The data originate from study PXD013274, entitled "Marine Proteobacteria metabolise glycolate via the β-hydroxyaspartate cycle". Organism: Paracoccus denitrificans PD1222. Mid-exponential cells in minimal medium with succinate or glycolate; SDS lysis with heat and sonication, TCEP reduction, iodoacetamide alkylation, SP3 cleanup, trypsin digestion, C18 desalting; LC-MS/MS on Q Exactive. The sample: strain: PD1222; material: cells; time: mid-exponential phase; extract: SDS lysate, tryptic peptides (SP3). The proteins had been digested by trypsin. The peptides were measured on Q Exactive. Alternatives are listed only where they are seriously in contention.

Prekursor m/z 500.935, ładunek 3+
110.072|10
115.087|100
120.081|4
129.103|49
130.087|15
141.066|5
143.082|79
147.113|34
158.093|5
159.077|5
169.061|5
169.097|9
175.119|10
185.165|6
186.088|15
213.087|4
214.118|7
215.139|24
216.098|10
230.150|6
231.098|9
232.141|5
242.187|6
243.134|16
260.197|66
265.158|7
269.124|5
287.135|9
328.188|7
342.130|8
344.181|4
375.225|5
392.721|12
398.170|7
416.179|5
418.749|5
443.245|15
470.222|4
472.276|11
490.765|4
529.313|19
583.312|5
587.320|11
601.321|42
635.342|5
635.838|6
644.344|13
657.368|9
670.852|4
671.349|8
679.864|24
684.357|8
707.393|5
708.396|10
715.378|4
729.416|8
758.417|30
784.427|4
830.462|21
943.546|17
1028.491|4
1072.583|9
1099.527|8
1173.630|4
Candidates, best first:
  AAANTELTKPEDIK	secure, 99%
PTMs: none; Chemical formula: C64H109N17O24; Calculated monoisotopic mass: 1499.7831 Da; Intensity explained: 75%; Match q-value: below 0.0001; Protein's organism: Paracoccus denitrificans; Neutral mass: 1499.783 Da
Fragment assignments: {"a_2": 115.09, "b_2": 143.08, "y_2": 260.20, "y_1-H2O": 129.10, "y_5": 601.32, "y_1": 147.11, "y_12++": 679.86, "int(LT)": 215.14, "y_7": 830.46, "y_8": 943.55, "int(EL)": 243.13, "int(AN)": 186.09, "y_1-NH3": 130.09, "y_11++": 644.34, "y_10++": 587.32, "y_8++": 472.28, "int(NT)": 216.10, "y_9": 1072.58, "int(TE)": 231.10, "int(ANT)": 287.14, "y_6": 729.42, "int(PED)": 342.13, "b_3": 214.12, "y_2-H2O": 242.19, "y_11-NH3++": 635.84, "int(TK)": 230.15, "y_5-H2O": 583.31, "y_11-H2O++": 635.34, "int(AN-CO)": 158.09, "y_3": 375.23, "int(ANT-H2O)": 269.12, "int(ANTE)": 416.18, "y_10": 1173.63, "y_13++": 715.38, "int(KPED)": 470.22, "y_12-H2O++": 670.85, "int(TEL)": 344.18, "int(TE-H2O)": 213.09}